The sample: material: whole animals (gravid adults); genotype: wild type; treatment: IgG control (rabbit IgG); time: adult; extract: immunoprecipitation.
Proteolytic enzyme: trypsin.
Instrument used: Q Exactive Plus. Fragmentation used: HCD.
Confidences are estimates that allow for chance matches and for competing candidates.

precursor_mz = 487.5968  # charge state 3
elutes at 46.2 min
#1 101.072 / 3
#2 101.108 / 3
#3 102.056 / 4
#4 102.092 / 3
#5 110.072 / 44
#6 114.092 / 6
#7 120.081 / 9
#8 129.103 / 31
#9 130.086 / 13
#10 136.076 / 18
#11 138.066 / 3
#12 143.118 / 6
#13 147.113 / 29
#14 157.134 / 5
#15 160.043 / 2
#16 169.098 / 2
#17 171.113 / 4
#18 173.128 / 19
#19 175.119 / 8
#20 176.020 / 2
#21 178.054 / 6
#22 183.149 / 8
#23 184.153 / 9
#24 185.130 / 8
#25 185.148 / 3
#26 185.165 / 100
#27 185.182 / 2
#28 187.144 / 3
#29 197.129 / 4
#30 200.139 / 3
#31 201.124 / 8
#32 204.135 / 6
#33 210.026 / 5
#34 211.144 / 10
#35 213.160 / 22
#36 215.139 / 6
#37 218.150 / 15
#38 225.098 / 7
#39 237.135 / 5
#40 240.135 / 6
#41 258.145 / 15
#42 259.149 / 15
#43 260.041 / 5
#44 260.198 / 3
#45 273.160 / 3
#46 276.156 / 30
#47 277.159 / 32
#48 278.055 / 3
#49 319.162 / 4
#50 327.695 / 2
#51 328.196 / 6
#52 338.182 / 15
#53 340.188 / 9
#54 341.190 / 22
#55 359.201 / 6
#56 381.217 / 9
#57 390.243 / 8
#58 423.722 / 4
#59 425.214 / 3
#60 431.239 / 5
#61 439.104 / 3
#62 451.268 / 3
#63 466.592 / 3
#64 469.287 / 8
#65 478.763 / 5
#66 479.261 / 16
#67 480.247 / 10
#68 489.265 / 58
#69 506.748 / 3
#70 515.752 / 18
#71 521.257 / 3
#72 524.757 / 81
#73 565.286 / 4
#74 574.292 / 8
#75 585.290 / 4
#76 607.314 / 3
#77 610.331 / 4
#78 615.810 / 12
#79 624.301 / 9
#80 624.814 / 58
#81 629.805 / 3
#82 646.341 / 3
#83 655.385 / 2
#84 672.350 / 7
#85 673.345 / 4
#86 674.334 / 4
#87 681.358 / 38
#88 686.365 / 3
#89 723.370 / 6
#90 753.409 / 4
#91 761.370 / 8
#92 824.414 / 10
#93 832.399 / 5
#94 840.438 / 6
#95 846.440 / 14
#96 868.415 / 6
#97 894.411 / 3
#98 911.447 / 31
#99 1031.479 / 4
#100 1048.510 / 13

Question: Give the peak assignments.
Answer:
147.113	y1
218.150	y2
381.217	y3
624.301	y5
723.370	y6
824.414	y7
911.447	y8
1048.510	y9
524.757	y9++
574.292	y10++
624.814	y11++
681.358	y12++
213.160	b2
129.103	y1-H2O
130.086	y1-NH3
200.139	y2-H2O
201.124	y2-NH3
1031.479	y9-NH3
515.752	y9-H2O++
565.286	y10-H2O++
615.810	y11-H2O++
672.350	y12-H2O++
185.165	a2
187.144	IT-CO internal
197.129	IT-H2O internal
215.139	IT internal
225.098	HS internal
237.135	VH internal
338.182	TVH internal
425.214	TVHS internal
451.268	ITVH internal
101.108	imm(K)
102.056	imm(E)
110.072	imm(H)
136.076	imm(Y)

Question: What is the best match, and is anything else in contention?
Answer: VITVHSTVNEYAK (confidence 0.99)

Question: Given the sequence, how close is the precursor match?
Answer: Expected m/z 487.5963; deviation +1.0 ppm.

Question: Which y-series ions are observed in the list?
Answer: y1, y2, y3, y5, y6, y7, y8, y9, y10, y11 and y12.

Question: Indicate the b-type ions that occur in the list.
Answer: b2.

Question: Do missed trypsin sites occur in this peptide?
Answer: No.